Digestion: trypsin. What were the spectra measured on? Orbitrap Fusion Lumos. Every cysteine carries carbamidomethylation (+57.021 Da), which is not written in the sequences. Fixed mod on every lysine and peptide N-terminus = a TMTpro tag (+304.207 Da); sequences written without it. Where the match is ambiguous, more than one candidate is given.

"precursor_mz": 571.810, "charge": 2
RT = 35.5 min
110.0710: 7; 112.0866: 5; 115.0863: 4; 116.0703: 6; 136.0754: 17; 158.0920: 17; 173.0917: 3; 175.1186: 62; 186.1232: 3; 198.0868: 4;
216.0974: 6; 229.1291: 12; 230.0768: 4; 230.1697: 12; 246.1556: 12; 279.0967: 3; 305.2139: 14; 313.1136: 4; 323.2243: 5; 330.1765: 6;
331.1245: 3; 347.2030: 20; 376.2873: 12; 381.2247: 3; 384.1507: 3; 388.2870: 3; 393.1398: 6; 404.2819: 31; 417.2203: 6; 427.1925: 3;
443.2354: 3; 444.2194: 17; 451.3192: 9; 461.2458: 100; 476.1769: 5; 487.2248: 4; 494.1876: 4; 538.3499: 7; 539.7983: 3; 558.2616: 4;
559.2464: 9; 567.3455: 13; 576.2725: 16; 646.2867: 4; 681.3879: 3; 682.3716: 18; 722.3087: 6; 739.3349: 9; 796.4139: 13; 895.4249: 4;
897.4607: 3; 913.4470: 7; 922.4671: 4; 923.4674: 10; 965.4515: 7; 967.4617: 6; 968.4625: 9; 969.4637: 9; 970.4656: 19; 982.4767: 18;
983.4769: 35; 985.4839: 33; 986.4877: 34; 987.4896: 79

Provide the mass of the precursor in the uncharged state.
Result 1141.605 Da; calc: (m/z − 1.00728) × 2.

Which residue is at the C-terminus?
R, that is, arginine.

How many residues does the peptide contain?
Length: 7 residues.

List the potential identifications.
VYN[Deamidated]NTAR [very high, 98%]

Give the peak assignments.
* 112.09 = immonium R-NH3
* 136.08 = immonium Y
* 158.09 = y1-NH3+
* 173.09 = int. TA
* 175.12 = y1+
* 198.09 = int. NT-H2O
* 216.10 = int. NT
* 229.13 = y2-NH3+
* 230.08 = int. N[Deamidated]N
* 246.16 = y2+
* 279.10 = int. YN[Deamidated]
* 305.21 = intact tag
* 313.11 = int. N[Deamidated]NT-H2O
* 330.18 = y3-NH3+
* 331.12 = int. N[Deamidated]NT
* 347.20 = y3+
* 376.29 = a1+
* 393.14 = int. YN[Deamidated]N
* 404.28 = b1+
* 443.24 = y4-H2O+
* 444.22 = y4-NH3+
* 461.25 = y4+
* 494.19 = int. YN[Deamidated]NT
* 558.26 = y5-H2O+
* 559.25 = y5-NH3+
* 567.35 = b2+
* 576.27 = y5+
* 682.37 = b3+
* 722.31 = y6-NH3+
* 739.33 = y6+
* 796.41 = b4+
* 897.46 = b5+

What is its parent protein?
Ribonucleoside-diphosphate reductase large subunit (Rrm1, P07742), residues 278 to 284.

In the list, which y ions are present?
y1, y2, y3, y4, y5 and y6.